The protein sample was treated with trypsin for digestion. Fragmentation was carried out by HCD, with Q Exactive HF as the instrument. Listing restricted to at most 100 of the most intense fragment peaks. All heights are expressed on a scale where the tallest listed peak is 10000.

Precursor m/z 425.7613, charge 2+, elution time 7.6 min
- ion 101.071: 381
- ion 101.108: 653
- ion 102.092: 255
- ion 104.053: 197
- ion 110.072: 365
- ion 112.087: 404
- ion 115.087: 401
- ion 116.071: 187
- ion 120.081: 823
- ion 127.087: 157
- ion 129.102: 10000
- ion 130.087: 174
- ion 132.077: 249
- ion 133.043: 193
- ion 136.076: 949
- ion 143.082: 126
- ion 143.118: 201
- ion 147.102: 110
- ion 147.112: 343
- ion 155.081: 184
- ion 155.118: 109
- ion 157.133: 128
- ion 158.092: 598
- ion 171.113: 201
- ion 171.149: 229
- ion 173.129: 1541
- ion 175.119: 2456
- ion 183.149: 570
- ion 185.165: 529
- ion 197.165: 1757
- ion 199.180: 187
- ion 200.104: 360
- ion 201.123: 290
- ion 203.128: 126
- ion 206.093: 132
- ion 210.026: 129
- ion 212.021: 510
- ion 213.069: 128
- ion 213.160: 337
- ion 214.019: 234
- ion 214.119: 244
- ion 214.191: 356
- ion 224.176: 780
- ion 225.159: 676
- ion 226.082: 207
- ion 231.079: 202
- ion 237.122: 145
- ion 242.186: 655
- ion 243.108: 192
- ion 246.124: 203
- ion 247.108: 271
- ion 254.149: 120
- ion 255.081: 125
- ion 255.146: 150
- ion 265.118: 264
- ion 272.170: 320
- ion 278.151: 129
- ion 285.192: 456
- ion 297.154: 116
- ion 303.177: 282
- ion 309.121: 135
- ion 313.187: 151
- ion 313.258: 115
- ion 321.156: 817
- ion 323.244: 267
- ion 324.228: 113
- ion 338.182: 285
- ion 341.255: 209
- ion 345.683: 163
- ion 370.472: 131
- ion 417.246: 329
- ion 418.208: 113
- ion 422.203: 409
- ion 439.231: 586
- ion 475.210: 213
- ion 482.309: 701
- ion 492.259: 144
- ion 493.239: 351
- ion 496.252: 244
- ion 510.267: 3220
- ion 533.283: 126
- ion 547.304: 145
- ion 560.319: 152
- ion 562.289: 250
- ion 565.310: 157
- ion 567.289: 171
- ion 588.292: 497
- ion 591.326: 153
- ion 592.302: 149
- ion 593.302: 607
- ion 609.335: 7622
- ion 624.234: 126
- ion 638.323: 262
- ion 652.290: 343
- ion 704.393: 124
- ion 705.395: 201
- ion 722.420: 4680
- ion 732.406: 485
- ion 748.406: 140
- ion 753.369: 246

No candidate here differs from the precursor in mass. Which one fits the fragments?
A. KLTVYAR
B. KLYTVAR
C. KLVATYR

Option C. Match counts for b and y ions: 4 for A, 4 for B and 8 for C.

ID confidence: 99%
Annotated peaks: a1 = 101.108 | R-NH3 immonium = 112.087 | Y immonium = 136.076 | internal VA-CO = 143.118 | y1-NH3 = 158.092 | internal VA = 171.113 | y1 = 175.119 | internal LV-CO = 185.165 | internal LV = 213.160 | a2 = 214.191 | b2-H2O = 224.176 | b2-NH3 = 225.159 | internal TY-CO = 237.122 | b2 = 242.186 | internal TY-H2O = 247.108 | internal TY = 265.118 | a3 = 313.258 | y2-NH3 = 321.156 | b3-H2O = 323.244 | b3-NH3 = 324.228 | y2 = 338.182 | b3 = 341.255 | prec-NH3++ = 417.246 | y3-NH3 = 422.203 | y3 = 439.231 | y4-H2O = 492.259 | y4-NH3 = 493.239 | y4 = 510.267 | y5-H2O = 591.326 | y5 = 609.335 | y6-NH3 = 705.395 | y6 = 722.420